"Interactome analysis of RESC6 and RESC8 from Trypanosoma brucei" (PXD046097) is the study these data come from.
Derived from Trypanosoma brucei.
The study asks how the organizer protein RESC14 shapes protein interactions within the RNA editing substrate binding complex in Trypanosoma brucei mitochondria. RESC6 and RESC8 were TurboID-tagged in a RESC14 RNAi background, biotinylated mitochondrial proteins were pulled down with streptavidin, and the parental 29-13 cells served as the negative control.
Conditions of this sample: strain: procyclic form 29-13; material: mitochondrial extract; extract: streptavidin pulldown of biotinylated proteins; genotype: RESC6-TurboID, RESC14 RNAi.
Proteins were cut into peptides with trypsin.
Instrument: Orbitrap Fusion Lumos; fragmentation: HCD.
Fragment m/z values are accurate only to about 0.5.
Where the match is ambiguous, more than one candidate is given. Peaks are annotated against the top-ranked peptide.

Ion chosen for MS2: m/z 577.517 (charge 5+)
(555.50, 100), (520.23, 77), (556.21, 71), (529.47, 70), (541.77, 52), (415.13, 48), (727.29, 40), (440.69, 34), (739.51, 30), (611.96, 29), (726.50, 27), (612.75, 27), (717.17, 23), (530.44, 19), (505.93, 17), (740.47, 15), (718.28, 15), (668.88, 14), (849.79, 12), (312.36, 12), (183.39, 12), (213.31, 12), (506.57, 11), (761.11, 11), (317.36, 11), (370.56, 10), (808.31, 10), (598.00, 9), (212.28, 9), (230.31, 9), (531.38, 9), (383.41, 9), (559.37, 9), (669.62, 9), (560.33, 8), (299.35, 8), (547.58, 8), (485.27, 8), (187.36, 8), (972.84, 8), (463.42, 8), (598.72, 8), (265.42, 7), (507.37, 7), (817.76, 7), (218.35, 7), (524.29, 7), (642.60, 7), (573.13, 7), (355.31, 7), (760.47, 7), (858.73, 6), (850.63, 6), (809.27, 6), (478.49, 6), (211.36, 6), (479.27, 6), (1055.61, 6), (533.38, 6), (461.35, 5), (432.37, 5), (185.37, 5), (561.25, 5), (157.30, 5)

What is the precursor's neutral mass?
The m/z less the proton mass (1.00728), all multiplied by 5, is 2882.549 Da.

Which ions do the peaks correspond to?
157.30 (b2++), 218.35 (y2+), 265.42 (y5++), 299.35 (y3-H2O+), 317.36 (y3+), 370.56 (y7++ or b6-H2O++), 415.13 (b7++), 432.37 (y4+), 463.42 (b8++), 520.23 (b9++), 529.47 (y5+), 530.44 (y5+ iso1), 555.50 (b10++), 611.96 (b11++), 642.60 (y6+), 668.88 (b12++), 717.17 (y13++), 726.50 (b13++), 739.51 (y7+), 740.47 (y7+ iso1), 808.31 (b14++), 849.79 (b15-H2O++), 858.73 (b15++), 972.84 (b17++), 1055.61 (y10+)

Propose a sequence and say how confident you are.
RRPPHLAPLALNDYTLDNSPIPDVAK (confidence 99%)

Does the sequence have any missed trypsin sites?
missed=1; after R1.

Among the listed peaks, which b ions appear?
b2, b7, b8, b9, b10, b11, b12, b13, b14, b15 and b17.

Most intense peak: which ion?
The m/z 555.50 peak is b10++, meaning the first 10 residues (RRPPHLAPLA), charge 2+.

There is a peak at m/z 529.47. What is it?
Peak at m/z 529.47, assigned y5+: the last 5 residues (PDVAK), charge 1+.